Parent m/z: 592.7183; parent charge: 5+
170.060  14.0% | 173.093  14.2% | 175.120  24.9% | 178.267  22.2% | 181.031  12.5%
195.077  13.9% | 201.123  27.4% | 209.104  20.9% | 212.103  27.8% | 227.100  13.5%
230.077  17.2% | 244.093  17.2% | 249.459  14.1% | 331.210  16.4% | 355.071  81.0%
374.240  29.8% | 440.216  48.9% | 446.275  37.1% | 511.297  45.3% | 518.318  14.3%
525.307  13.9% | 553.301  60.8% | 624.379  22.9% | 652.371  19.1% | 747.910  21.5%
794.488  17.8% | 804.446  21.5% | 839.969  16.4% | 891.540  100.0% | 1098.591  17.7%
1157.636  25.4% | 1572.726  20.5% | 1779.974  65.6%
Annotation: y3 +NLK 374.240; y4 +H 511.297; y5 +L 624.379; y7 +AV 794.488; y8 +P 891.540; y8^2+ 446.275; y10 +HE 1157.636; y13^2+ +SHL 747.910; y14^2+ +L 804.446; y15^2+ +A 839.969; y16 +T 1779.974; b2 +NP 212.103; b4 +DI 440.216; b5 +L 553.301; b6 +V 652.371; b2-NH3 195.077; int. TA 173.093; int. LS 201.123; int. EP 227.100; int. ND 230.077; int. EN 244.093
Shortlist: {"NPDILVGENDLTALSHLHEPAVLHNLK": "high, 99%"}
PTMs: none
Calculated mass: 2958.5563 Da
Precursor mass error: -0.4 ppm
Intensity explained: 71%
Bond coverage: 14 of 26
Source protein: Unconventional myosin-Vb (Myo5b, P21271)
Residues: 64-90
Order taken from the database: N1-P2, D3-I4, G7-L11, S15-L17, H18-E19, A21-V22, N25-K27

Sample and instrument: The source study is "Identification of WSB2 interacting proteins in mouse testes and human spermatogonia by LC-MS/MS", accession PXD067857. The study's record names Homo sapiens and Mus musculus. The peptides come from proteins digested with trypsin. What were the spectra measured on? Orbitrap Fusion Lumos. Fragments with a clear isotope pattern were recalculated as singly charged ions.